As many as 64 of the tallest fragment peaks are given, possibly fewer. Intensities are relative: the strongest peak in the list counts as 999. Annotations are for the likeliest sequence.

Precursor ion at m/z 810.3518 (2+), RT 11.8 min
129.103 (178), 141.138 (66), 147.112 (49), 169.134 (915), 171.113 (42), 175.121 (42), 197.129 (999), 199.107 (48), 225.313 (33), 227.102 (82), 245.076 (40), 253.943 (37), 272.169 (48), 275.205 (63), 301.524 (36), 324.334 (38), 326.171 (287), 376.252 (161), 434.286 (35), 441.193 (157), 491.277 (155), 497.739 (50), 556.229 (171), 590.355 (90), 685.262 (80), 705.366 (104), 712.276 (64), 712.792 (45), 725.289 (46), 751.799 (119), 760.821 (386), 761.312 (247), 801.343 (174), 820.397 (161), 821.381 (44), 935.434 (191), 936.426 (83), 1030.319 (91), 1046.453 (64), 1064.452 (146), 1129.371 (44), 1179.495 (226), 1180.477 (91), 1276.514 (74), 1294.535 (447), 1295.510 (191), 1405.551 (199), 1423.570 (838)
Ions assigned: 197.129 -> b(2), 169.134 -> a(2), 1423.570 -> y(12), 1294.535 -> y(11), 326.171 -> b(3), 1179.495 -> y(10), 1405.551 -> y(12)-H2O, 935.434 -> y(8), 129.103 -> y(1)-H2O, 801.343 -> precursor-H2O^2, 556.229 -> b(5), 820.397 -> y(7), 376.252 -> y(3), 441.193 -> b(4), 491.277 -> y(4), 1064.452 -> y(9), 705.366 -> y(6), 590.355 -> y(5), 685.262 -> b(6), 1276.514 -> y(11)-H2O, 712.276 -> y(12)^2, 1046.453 -> y(9)-H2O, 275.205 -> y(2), 147.112 -> y(1), 245.076 -> internal ED
Candidate: (+26)-VAEDDEDDDVDTKK, leaning
Measured neutral mass: 1618.689 Da

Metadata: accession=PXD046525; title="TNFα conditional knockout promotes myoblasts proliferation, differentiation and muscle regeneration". Derived from Mus musculus. Conditions of this sample: material: primary myoblasts; genotype: floxed control (Tnf flox); time: 2 days differentiation; extract: cytoplasmic protein fraction. Protein cleavage by trypsin. These are HCD spectra acquired on Orbitrap Exploris 480.